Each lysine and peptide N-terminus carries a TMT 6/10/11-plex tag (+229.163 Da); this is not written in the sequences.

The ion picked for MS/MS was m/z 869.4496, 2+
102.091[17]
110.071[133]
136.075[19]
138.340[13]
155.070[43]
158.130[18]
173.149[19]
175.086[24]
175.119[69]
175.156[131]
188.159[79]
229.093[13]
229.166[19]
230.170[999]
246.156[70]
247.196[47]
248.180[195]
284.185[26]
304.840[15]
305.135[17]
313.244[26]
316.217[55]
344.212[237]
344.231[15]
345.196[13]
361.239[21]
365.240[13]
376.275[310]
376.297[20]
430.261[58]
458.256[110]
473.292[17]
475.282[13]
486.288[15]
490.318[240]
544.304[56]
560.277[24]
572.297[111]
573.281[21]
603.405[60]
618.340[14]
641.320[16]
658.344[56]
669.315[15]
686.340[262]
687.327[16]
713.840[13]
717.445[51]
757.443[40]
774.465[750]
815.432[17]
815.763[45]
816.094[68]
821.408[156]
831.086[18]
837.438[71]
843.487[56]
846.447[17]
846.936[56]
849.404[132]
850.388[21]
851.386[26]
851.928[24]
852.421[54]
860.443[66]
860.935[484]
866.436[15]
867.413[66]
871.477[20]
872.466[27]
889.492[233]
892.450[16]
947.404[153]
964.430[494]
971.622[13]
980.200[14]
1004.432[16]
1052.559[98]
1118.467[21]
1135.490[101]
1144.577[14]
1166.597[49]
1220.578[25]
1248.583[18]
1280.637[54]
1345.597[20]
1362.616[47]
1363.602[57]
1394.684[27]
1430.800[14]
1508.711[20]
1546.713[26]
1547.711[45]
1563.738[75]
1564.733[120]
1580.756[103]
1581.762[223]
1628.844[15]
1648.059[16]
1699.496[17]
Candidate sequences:
1. NNNNYN[Deamidated]GNINK (confidence 0.99)
Elemental formula: C67[13C]8H118N20[15N]2O25 | Theoretical neutral mass: 1736.8848 Da | Error: -0.1 ppm | Share of listed intensity explained: 69% | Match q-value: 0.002 | Source protein: non-specific serine/threonine protein kinase (PF3D7_0805700, C0H4R8) | Precursor neutral mass: 1736.885 Da | Order not fixed by the main ion series: none
Fragment ions:
m/z 230.170: whole tag
m/z 774.465: y5
m/z 964.430: b6
m/z 860.935: prec-NH3++
m/z 376.275: y1
m/z 686.340: b4
m/z 490.318: y2
m/z 344.212: b1
m/z 889.492: y6
m/z 821.408: a5
m/z 947.404: b6-NH3
m/z 849.404: b5
m/z 572.297: b3
m/z 458.256: b2
m/z 1135.490: b8
m/z 1052.559: y7
m/z 860.443: prec-H2O++
m/z 603.405: y3
m/z 430.261: a2
m/z 544.304: a3
m/z 658.344: a4
m/z 316.217: a1
m/z 1280.637: y9
m/z 717.445: y4
m/z 1166.597: y8
m/z 1362.616: b10
m/z 757.443: y5-NH3
m/z 872.466: y6-NH3
m/z 1394.684: y10
m/z 1220.578: a9
m/z 1118.467: b8-NH3
m/z 1345.597: b10-NH3
m/z 136.075: Imm-Y
m/z 1248.583: b9
m/z 473.292: y2-NH3
m/z 1004.432: b7-NH3
m/z 669.315: b4-NH3
m/z 229.093: int. NN

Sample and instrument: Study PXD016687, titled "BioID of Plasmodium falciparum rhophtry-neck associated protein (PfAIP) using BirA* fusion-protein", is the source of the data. Taxon: Plasmodium falciparum. Experimental condition: material: schizont-infected erythrocytes; genotype: PfAIP-2xFKBP-GFP with mCherry-FRB-BirA* ligase; extract: streptavidin enrichment of biotinylated proteins; method: TMT labelling, nanoLC-MS/MS Q Exactive Plus, positive DDA; mixed samples: rapalog-treated and untreated. Enzyme used for proteolysis: trypsin.